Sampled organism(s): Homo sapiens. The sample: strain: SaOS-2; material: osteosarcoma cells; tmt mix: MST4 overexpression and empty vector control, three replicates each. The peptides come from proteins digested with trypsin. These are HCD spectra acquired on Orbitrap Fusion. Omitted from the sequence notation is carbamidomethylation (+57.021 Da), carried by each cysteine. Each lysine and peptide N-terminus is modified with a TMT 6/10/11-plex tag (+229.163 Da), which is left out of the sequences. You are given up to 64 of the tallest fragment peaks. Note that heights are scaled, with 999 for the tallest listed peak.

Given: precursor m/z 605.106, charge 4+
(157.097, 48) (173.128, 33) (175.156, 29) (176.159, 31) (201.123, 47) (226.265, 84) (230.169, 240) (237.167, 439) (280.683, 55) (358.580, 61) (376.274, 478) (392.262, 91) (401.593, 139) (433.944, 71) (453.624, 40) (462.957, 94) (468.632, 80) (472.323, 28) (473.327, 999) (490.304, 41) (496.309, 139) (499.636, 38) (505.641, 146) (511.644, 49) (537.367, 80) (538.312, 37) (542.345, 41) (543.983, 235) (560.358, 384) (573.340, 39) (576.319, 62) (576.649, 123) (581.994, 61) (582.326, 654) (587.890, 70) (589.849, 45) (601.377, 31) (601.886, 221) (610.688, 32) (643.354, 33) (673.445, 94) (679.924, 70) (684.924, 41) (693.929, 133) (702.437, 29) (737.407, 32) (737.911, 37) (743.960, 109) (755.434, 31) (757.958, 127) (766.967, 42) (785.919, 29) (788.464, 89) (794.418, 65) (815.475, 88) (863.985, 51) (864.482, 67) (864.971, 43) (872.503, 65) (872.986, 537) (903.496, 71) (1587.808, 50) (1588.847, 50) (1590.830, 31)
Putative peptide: KKEEPSQN(deam)DISPK (99%)
Formula: C95[13C]16H185N21[15N]4O33
Calculated mass: 2416.3985 Da
Taxon: Homo sapiens
Observed mass: 2416.395 Da
Order not shown by the fragments: K1-E3
Matched peaks: 173.128 [internal-IS-CO], 201.123 [internal-IS], 230.169 [cleaved tag], 237.167 [y2(2+)], 280.683 [y3(2+)], 358.580 [b3(3+)], 376.274 [y1], 401.593 [b4(3+)], 433.944 [b5(3+)], 462.957 [b6(3+)], 473.327 [y2], 505.641 [b7(3+)], 537.367 [b3(2+)], 542.345 [y3-H2O], 543.983 [b8(3+)], 560.358 [y3], 582.326 [b9(3+)], 601.886 [b4(2+)], 673.445 [y4], 684.924 [b6-H2O(2+)], 693.929 [b6(2+)], 757.958 [b7(2+)], 788.464 [y5], 815.475 [b8(2+)], 863.985 [b9-H2O(2+)], 864.482 [b9-H2O(2+)+i], 872.986 [b9(2+)], 903.496 [y6]